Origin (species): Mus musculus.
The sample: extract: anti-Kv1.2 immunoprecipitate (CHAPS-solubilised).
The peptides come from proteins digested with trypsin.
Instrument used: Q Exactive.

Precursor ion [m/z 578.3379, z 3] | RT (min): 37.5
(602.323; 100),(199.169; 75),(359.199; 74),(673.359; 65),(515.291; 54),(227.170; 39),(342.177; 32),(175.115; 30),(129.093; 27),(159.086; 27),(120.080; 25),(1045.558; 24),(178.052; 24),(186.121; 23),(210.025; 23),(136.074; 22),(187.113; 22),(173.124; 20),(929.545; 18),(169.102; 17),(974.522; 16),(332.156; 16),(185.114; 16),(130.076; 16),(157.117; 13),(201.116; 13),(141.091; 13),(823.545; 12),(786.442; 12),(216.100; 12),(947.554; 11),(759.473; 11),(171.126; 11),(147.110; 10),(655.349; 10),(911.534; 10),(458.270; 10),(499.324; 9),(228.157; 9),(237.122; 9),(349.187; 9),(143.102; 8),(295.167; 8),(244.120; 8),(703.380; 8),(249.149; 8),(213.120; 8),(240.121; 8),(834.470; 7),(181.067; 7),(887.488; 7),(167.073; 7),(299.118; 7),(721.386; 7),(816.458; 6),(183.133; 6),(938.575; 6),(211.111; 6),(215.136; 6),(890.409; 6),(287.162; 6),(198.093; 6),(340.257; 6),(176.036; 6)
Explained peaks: 359.199 y3, 458.270 y4, 515.291 y5, 602.323 y6, 673.359 y7, 786.442 y8, 887.488 y9, 974.522 y10, 1045.558 y11, 340.257 b3, 759.473 b6, 947.554 b8, 342.177 y3-NH3, 655.349 y7-H2O, 929.545 b8-H2O, 215.136 int TL, 349.187 int YK[+57.0215], 136.074 imm(Y)
Proposed sequence: LLIYK[+57.0215]ASTLASGVPSR
Estimated probability: 0.70
Alternative assignments: another sequence or form [0.30]
Neutral mass: 1731.992 Da